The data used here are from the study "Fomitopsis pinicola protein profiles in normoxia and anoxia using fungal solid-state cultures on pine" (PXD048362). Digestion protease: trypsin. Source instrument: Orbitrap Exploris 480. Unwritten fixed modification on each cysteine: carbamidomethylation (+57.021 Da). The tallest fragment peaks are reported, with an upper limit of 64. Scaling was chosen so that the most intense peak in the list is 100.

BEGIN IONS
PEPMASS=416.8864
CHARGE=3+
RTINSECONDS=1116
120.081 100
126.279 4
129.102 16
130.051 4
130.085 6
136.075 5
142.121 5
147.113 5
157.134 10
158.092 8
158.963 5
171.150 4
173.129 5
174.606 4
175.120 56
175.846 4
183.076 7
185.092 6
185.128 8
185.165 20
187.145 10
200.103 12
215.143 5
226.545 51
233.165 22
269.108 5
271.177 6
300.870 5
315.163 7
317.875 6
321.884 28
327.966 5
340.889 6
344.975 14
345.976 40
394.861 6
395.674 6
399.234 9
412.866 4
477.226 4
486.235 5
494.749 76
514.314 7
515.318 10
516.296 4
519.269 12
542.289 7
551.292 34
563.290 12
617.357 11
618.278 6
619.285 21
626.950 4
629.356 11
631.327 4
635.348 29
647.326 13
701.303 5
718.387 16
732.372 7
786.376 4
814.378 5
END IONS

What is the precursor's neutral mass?
The m/z less the proton mass (1.00728), all multiplied by 3, is 1247.637 Da.

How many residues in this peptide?
It has 10 residues.

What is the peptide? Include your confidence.
FLSNRDNNIR [98%]

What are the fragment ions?
120.081 = imm F, 158.092 = y1-17, 175.120 = y1, 233.165 = a2, 271.177 = y2-17, 486.235 = y8-17^2+, 494.749 = y8^2+, 516.296 = y4, 542.289 = y9-18^2+, 551.292 = y9^2+, 631.327 = y5

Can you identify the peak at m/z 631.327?
Peak m/z 631.327 -> y5: the last 5 residues (DNNIR), charge 1+.

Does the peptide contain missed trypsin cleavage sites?
Yes, 1: after R5.

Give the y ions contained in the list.
y1, y4, y5, y8 and y9.

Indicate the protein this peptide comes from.
AP-1 complex subunit gamma (DAEQUDRAFT_731892, A0A165LZ88, Daedalea quercina), residues 315 to 324; number of other genes with the same peptide: 1.